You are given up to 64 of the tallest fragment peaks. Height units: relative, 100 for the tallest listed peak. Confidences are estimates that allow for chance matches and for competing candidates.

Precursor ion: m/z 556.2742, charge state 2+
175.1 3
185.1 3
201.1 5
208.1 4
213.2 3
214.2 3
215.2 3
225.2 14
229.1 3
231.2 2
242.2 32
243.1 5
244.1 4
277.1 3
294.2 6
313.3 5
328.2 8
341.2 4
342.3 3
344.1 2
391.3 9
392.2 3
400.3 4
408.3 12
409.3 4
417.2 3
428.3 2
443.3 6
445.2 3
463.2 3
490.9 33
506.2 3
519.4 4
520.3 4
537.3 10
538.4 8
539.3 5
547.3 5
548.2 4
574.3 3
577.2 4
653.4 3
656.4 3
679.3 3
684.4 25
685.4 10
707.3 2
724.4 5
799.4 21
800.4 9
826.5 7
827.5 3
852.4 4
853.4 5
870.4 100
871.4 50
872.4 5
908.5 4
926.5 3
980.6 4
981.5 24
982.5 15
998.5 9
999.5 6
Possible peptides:
1. LQADFENFK: confident, 99%
Monoisotopic mass: 1110.5346 Da; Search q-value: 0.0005; Stretches of unproven order: F8-K9
Assigned peaks: 214.2: a2 | 225.2: b2-NH3 | 242.2: b2 | 294.2: y2 | 313.3: b3 | 391.3: y3-NH3 or y6-H2O 2+ | 408.3: y3 | 409.3: y3 iso1 | 428.3: b4 | 490.9: y8-H2O 2+ | 519.4: y4-H2O | 537.3: y4 | 684.4: y5 | 685.4: y5 iso1 | 799.4: y6 | 852.4: y7-H2O | 853.4: y7-NH3 | 870.4: y7 | 871.4: y7 iso1 | 981.5: y8-NH3 | 982.5: y8-NH3 iso1 | 998.5: y8 | 999.5: y8 iso1

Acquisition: Sample details: organism: enrichment culture (Acetobacterium wieringae and Comamonas sp.); material: cells; medium: H2/bicarbonate minimal medium; treatment: no isoprene; time: 10 days. Protease used: trypsin. Spectra were acquired by HCD fragmentation; the instrument was Orbitrap Fusion Lumos. Expect fragment mass errors of up to 0.5 m/z.